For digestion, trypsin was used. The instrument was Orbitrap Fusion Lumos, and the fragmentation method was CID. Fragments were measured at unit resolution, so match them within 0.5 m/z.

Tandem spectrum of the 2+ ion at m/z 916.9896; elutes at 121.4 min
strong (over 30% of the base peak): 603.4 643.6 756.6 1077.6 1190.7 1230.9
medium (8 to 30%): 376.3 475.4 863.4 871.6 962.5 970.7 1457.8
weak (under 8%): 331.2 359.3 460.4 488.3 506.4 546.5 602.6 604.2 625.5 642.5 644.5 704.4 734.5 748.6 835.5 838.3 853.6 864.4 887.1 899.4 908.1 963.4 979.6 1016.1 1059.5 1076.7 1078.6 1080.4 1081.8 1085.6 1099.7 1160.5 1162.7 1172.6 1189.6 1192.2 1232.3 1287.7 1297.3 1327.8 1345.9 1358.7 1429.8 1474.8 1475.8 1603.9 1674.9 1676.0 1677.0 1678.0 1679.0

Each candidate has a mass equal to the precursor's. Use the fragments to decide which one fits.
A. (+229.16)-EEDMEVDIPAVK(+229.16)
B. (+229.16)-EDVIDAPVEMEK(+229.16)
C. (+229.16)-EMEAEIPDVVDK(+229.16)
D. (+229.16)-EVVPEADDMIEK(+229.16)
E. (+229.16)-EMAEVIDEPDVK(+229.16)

Choice A, (+229.16)-EEDMEVDIPAVK(+229.16). Series b and y, matched ions: 22 for A, 5 for B, 4 for C, 6 for D and 6 for E.

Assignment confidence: very high
Annotated peaks: 1077.6 is b7+ | 643.6 is y4+ | 756.6 is y5+ | 1190.7 is b8+ | 603.4 is b3+ | 1230.9 is y9+ | 863.4 is b5+ | 871.6 is y6+ | 376.3 is y1+ | 962.5 is b6+ | 970.7 is y7+ | 1457.8 is b11+ | 475.4 is y2+ | 1345.9 is y10+ | 1358.7 is b10+ | 1099.7 is y8+ | 734.5 is b4+ | 488.3 is b2+ | 908.1 is precursor-H2O++ | 1474.8 is y11+ | 644.5 is y4+ iso1 | 359.3 is b1+ | 1078.6 is b7+ iso1 | 546.5 is y3+ | 835.5 is a5+ | 1059.5 is b7-H2O+ | 1081.8 is y8-H2O+ | 460.4 is a2+ | 1287.7 is b9+ | 604.2 is b3+ iso1 | 1172.6 is b8-H2O+ | 963.4 is b6+ iso1 | 1475.8 is y11+ iso1 | 864.4 is b5+ iso1